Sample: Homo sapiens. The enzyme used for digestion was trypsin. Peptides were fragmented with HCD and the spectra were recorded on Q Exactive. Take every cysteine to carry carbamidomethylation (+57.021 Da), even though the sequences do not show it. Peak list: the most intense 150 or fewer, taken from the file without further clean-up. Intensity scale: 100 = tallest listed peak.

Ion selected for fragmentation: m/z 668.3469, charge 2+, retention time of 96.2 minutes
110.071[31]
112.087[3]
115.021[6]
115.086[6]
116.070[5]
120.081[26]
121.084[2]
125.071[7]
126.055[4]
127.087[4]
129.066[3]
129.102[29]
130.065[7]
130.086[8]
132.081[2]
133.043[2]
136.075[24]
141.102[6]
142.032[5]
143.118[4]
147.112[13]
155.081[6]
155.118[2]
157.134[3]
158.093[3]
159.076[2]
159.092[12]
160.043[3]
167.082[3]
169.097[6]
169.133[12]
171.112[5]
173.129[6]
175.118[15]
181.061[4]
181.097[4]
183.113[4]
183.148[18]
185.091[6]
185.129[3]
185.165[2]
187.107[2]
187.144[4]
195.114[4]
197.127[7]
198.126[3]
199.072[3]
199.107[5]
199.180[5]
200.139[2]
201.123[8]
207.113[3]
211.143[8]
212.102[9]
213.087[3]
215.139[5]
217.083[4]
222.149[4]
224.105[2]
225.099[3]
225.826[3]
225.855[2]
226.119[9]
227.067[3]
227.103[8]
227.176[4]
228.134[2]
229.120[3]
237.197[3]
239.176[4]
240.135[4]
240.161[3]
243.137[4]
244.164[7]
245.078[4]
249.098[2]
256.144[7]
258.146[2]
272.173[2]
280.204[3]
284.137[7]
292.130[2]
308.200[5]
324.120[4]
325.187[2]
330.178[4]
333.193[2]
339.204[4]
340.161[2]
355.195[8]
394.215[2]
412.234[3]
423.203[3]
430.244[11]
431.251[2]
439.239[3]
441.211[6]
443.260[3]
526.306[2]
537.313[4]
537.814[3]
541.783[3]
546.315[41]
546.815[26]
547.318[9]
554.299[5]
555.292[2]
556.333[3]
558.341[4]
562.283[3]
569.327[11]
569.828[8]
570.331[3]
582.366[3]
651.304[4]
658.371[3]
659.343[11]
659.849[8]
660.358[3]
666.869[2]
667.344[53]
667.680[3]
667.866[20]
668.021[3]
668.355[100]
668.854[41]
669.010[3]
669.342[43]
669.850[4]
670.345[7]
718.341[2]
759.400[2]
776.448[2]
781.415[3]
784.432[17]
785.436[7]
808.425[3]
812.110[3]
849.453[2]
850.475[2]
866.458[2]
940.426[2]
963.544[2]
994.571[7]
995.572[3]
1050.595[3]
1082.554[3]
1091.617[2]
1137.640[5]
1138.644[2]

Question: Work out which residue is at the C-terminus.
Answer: Lysine, K.

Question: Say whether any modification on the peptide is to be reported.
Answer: None.

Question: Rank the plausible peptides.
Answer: EDPPIPEKPWK, firm

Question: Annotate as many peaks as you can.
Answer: 147.112 = y1, 333.193 = y2, 430.244 = y3, 558.341 = y4, 784.432 = y6, 994.571 = y8, 1091.617 = y9, 546.315 = y9 2+, 245.078 = b2, 129.102 = y1-H2O, 130.086 = y1-NH3, 412.234 = y3-H2O, 537.313 = y9-H2O 2+, 227.067 = b2-H2O, 324.120 = b3-H2O, 217.083 = a2, 659.343 = precursor-H2O 2+, 355.195 = internal-PEK, 159.092 = imm(W), 431.251 = y3 iso1, 537.814 = y9-H2O 2+ iso1, 546.815 = y9 2+ iso1, 547.318 = y9 2+ iso2, 659.849 = precursor-H2O 2+ iso1, 785.436 = y6 iso1, 995.572 = y8 iso1